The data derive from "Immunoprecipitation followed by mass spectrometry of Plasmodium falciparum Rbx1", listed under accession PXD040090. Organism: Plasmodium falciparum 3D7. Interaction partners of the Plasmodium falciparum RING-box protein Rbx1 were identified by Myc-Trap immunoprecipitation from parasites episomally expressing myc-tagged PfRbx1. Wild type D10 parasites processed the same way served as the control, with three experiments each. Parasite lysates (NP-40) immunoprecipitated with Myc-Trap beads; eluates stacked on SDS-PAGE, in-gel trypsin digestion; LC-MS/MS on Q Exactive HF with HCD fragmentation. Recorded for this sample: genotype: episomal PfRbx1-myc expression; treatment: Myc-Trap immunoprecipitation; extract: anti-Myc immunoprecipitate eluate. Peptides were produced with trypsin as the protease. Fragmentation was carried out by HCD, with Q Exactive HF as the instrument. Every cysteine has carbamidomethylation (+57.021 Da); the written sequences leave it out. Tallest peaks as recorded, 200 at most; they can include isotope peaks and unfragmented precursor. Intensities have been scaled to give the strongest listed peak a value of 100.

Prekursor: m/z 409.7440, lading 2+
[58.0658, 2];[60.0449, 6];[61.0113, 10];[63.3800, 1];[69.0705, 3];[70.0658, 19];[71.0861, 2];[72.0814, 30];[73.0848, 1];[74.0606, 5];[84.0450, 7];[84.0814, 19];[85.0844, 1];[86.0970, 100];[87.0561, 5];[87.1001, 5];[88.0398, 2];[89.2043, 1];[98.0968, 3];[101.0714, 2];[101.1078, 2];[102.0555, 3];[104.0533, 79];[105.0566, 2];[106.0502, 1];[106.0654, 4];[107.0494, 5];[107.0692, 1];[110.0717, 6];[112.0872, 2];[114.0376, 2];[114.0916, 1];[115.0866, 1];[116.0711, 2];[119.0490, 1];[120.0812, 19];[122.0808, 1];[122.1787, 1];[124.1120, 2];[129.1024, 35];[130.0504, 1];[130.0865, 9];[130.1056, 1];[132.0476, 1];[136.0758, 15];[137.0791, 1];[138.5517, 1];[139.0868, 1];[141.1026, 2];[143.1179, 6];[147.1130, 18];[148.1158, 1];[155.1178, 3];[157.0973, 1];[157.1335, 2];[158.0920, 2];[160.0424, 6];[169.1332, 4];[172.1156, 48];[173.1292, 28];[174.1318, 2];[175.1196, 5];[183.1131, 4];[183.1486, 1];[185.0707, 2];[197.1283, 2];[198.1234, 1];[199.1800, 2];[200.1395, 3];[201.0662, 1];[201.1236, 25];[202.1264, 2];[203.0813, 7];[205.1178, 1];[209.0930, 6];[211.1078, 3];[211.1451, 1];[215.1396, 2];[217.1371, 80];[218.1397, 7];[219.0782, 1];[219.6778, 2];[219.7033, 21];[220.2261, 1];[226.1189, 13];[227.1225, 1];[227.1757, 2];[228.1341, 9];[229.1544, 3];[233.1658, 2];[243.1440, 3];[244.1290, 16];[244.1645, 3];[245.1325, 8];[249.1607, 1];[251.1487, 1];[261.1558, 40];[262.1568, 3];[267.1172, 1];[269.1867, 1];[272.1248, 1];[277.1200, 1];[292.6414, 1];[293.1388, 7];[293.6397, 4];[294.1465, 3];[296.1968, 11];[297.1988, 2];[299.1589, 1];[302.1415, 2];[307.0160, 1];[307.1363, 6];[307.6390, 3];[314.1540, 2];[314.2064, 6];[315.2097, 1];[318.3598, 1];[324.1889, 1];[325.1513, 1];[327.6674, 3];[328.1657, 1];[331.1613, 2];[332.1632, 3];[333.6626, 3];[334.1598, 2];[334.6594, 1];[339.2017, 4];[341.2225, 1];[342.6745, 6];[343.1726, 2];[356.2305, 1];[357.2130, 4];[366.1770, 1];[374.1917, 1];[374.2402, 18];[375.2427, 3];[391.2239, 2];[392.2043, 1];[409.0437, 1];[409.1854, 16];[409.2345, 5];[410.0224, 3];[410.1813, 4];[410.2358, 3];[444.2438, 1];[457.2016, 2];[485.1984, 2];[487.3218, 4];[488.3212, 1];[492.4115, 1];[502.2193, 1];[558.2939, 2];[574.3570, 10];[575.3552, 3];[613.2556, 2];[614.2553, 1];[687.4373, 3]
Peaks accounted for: 60.0449 imm S, 84.0814 imm K-NH3, 85.0844 imm K-NH3 M+1, 86.0970 imm L/I, 87.0561 imm N, 87.1001 imm L/I M+1, 101.1078 imm K, 104.0533 imm M, 105.0566 imm M M+1, 129.1024 y1-H2O, 130.0865 y1-NH3, 130.1056 y1-H2O M+1, 147.1130 y1, 148.1158 y1 M+1, 173.1292 int. LS-CO, 174.1318 int. LS-CO M+1, 183.1131 int. LS-H2O, 199.1800 int. II-CO, 200.1395 int. IN-CO, 201.1236 int. LS, 202.1264 int. LS M+1, 217.1371 a2, 218.1397 a2 M+1, 227.1757 int. II, 228.1341 int. IN, 243.1440 y2-H2O, 244.1290 y2-NH3, 244.1645 y4^2, 261.1558 y2, 262.1568 y2 M+1, 296.1968 int. LSI-H2O, 297.1988 int. LSI-H2O M+1, 314.1540 b3-H2O, 314.2064 int. LSI, 315.2097 int. LSI M+1, 332.1632 b3, 356.2305 y3-H2O, 357.2130 y3-NH3, 374.2402 y3, 375.2427 y3 M+1, 487.3218 y4, 488.3212 y4 M+1, 574.3570 y5, 575.3552 y5 M+1, 687.4373 y6
Peptide call: MLSIINK (99%)
Chemical formula: C36H67N9O10S
Matched intensity: 57%
Cleavages seen: 6 of 6